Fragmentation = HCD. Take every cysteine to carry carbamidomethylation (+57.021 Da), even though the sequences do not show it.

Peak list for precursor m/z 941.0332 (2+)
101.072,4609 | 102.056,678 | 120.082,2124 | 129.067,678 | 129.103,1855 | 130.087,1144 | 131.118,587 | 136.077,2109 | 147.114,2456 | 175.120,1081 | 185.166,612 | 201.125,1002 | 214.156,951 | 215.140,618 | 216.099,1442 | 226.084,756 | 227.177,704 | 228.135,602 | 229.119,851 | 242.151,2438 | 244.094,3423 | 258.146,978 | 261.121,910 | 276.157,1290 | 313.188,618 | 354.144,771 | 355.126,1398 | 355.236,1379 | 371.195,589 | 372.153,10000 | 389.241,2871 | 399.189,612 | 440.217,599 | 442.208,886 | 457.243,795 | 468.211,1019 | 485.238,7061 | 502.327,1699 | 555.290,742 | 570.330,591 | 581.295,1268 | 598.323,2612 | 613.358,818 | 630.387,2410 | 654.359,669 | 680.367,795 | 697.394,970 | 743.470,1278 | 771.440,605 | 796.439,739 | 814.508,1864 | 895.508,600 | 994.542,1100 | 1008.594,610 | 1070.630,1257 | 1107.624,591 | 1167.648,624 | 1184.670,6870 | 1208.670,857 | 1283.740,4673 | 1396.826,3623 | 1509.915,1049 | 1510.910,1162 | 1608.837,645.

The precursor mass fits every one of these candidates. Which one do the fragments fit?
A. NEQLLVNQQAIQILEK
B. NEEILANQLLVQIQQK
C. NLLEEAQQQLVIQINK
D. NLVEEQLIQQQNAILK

A fits best. How many b and y ions match? 17 for A, 2 for B, 2 for C and 2 for D.

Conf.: confident
Peaks accounted for: imm(Q) (101.072), imm(E) (102.056), y1-H2O (129.103), y1-NH3 (130.087), y1 (147.114), internal QL-CO (214.156), a2 (216.099), b2-H2O (226.084), internal LL (227.177), internal QL (242.151), b2 (244.094), y2-H2O (258.146), y2 (276.157), internal QAI (313.188), b3-H2O (354.144), b3-NH3 (355.126), internal QLL (355.236), internal EQL (371.195), b3 (372.153), y3 (389.241), internal NQQA (442.208), a4 (457.243), b4-NH3 (468.211), b4 (485.238), y4 (502.327), a5 (570.330), b5-NH3 (581.295), b5 (598.323), y5-NH3 (613.358), y5 (630.387), b6-NH3 (680.367), b6 (697.394), y6 (743.470), y7 (814.508), y9 (1070.630), y10-NH3 (1167.648), y10 (1184.670), y11 (1283.740), y12 (1396.826), y13 (1509.915), y13 isotope (1510.910)